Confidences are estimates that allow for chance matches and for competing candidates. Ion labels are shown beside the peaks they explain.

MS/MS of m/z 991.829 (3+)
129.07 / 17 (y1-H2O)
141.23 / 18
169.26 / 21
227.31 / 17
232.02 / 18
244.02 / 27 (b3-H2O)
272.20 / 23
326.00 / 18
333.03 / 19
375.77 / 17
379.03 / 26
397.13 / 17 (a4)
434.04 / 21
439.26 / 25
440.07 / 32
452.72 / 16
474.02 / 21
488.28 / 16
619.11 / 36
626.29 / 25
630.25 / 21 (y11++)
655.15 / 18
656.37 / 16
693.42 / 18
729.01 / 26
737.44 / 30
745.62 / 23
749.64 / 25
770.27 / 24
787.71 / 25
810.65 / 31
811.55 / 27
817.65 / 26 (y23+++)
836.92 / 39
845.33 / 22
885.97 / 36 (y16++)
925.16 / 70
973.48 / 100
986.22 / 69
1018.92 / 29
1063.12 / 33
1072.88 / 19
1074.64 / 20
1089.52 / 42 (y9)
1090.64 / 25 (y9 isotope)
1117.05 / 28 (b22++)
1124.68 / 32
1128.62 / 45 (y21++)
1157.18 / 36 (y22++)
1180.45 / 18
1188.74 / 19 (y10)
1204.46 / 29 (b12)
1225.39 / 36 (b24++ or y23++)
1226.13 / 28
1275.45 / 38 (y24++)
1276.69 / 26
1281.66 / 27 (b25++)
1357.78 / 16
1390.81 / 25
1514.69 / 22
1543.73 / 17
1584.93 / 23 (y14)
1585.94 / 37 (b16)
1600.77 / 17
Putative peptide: SSSYVHGGLDSNGKPVEAVYGQTDIHKK (0.99)
Calculated monoisotopic mass: 2972.4628 Da; Share of listed intensity explained: 30%; Cleavages seen: 12 of 27; Protein's organism: Xenopus laevis; Observed mass: 2972.465 Da; Order not shown by the fragments: S1-Y4, G8-N12, G13-K14, P15-V16, Y20-Q22, T23-I25, H26-K28

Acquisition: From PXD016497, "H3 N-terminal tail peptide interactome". The analysed material came from Xenopus laevis. Experimental condition: material: egg extract; extract: biotinylated H3.3 N-terminal tail peptide pull-down, streptavidin beads. Enzymatic digestion was performed using trypsin. Acquisition: HCD on Orbitrap Fusion. Fragment tolerance: 0.5 m/z.